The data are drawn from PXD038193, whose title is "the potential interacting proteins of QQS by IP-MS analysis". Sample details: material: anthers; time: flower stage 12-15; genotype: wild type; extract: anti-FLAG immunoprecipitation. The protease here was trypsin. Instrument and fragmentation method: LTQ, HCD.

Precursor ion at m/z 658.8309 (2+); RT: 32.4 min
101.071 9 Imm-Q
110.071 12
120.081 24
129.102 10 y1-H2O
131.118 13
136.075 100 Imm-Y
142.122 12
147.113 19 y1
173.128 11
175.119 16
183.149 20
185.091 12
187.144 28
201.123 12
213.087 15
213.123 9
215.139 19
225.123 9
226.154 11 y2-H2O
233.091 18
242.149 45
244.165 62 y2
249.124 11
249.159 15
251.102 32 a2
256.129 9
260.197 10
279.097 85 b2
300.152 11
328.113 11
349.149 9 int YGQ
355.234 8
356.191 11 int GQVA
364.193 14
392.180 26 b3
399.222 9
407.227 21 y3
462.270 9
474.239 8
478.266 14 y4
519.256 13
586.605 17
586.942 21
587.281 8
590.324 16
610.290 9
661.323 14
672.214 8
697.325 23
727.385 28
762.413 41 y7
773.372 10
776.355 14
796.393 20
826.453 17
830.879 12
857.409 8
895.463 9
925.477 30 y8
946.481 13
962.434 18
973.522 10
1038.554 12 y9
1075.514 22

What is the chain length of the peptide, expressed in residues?
11 amino acid residues.

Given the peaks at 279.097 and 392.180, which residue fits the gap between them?
The gap amounts to 113.083; the matching residue is leucine or isoleucine (L/I) at residue mass 113.084.

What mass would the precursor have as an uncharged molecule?
A neutral mass of 1315.647 Da follows from (m/z − 1.00728) × 2.

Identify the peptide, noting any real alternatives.
YDLYGQVAYPK, 0.99

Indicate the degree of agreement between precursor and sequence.
The calculated m/z equals 658.8297; accordingly, the error equals +1.8 ppm.

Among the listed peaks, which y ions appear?
y1, y2, y3, y4, y7, y8 and y9.

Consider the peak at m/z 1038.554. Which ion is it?
At m/z 1038.554 the ion is y9, which denotes the last 9 residues (LYGQVAYPK), charge 1+.

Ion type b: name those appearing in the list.
b2 and b3.